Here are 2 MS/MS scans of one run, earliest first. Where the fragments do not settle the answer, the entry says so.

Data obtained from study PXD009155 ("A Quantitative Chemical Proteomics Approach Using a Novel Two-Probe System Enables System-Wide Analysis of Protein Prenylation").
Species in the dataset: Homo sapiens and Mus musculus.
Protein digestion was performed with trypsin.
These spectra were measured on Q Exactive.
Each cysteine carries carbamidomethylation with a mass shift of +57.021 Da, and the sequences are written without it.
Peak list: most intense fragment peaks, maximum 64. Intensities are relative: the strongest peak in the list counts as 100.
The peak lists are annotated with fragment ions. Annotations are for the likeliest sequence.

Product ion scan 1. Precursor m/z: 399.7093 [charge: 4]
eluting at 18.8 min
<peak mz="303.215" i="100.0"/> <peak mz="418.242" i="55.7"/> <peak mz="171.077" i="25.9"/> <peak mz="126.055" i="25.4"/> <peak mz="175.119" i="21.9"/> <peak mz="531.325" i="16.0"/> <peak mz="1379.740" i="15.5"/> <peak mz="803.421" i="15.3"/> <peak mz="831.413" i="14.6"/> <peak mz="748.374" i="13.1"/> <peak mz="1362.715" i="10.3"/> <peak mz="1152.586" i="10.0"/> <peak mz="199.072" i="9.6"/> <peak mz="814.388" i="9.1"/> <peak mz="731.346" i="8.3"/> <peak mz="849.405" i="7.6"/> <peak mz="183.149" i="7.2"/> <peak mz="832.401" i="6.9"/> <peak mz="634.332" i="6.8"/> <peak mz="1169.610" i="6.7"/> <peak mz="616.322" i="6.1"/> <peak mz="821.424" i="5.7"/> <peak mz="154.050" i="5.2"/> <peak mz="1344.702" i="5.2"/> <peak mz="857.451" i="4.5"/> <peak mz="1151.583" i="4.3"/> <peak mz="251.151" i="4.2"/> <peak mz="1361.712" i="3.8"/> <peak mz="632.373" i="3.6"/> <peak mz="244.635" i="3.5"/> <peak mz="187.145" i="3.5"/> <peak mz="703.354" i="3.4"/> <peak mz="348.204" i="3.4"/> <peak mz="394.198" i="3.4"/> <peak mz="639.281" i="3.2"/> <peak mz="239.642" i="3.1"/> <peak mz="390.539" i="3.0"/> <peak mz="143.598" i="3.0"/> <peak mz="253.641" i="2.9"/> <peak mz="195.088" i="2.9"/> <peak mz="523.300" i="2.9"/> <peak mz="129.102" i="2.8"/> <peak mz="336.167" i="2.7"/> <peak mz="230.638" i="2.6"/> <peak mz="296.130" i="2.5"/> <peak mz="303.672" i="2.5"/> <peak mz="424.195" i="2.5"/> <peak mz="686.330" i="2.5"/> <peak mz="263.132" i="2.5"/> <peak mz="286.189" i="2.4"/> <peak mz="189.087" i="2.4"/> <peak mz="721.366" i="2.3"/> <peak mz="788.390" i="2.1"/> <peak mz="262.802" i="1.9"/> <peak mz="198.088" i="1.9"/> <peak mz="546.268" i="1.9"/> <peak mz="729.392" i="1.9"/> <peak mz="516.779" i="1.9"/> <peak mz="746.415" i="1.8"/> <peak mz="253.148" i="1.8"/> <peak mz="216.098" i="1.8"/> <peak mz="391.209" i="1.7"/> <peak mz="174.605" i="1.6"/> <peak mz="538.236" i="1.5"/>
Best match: no reliable match
Precursor neutral mass: 1594.808 Da

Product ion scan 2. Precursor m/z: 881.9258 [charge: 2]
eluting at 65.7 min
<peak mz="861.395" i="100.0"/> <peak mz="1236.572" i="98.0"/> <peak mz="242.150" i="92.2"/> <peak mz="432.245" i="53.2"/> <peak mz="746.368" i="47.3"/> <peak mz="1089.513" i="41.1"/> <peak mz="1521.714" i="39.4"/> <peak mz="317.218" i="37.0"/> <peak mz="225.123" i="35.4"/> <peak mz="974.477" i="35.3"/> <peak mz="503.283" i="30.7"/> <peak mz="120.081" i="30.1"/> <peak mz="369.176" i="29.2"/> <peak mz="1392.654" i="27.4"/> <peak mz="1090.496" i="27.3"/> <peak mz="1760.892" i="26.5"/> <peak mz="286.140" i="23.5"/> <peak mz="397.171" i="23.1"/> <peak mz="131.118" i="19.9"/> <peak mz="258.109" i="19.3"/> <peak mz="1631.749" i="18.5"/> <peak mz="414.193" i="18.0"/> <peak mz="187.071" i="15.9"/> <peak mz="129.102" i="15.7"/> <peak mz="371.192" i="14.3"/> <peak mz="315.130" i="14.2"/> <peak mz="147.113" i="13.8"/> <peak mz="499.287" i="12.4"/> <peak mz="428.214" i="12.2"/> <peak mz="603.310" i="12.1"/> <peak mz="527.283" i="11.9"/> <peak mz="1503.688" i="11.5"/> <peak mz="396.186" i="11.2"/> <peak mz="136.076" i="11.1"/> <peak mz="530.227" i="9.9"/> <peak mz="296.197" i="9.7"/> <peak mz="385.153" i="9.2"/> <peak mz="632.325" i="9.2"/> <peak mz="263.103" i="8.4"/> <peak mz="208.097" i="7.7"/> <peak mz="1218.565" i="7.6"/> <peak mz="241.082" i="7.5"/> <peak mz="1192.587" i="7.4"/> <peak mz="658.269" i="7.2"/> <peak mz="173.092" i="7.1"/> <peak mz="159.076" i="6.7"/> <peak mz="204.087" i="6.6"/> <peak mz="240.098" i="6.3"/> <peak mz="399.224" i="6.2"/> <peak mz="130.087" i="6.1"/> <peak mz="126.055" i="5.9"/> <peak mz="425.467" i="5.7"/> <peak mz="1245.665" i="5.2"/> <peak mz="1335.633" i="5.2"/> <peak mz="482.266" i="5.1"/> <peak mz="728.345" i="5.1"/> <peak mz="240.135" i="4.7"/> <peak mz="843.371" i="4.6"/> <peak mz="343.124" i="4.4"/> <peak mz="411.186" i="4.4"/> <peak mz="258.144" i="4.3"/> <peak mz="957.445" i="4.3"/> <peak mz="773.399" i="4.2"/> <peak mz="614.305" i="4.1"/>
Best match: no reliable match
Precursor neutral mass: 1761.837 Da